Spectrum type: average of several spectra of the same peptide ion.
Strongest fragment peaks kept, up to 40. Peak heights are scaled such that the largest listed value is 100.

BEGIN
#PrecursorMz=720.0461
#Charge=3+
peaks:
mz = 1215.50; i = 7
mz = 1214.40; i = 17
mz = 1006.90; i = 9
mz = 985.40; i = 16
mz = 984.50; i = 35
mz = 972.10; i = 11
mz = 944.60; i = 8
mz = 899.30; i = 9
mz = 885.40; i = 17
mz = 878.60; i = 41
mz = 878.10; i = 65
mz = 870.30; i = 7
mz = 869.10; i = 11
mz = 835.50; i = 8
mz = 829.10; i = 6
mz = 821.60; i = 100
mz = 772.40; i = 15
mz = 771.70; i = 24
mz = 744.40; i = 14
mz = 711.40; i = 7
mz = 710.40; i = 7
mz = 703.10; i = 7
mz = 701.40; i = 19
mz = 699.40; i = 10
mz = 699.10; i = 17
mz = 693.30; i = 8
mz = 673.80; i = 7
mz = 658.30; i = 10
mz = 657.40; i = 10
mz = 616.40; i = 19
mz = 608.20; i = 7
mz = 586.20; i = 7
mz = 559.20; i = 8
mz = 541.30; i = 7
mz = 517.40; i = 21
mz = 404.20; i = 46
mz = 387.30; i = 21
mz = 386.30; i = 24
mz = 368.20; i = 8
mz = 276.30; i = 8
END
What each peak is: 276.30 -> y2 +EK; 404.20 -> y3 +Q; 517.40 -> y4 +L; 616.40 -> y5 +V; 744.40 -> y6 +Q; 944.60 -> y8 +SL; 972.10 -> y17^2; 586.20 -> b5; 657.40 -> b6 +A; 885.40 -> b8 +DL; 984.50 -> b9 +V; 771.70 -> b14^2; 821.60 -> b15^2 +V; 878.10 -> b16^2 +L; 1006.90 -> b18^2 +QE; 386.30 -> y3-H2O; 699.10 -> b13-H2O^2; 869.10 -> b16-H2O^2; 985.40 -> b9+i
Call: SQQELADLVTESLQVLQEK
Probability correct: 99%
Chemical formula: C92H156N24O35
Calculated monoisotopic mass: 2157.1165 Da
Intensity explained: 66%
Cleavages seen: 12 of 18

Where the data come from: In terms of species, the sample is from Schizosaccharomyces pombe. The spectra were recorded with CID fragmentation. The fragment scans are low resolution (about ±0.5 m/z).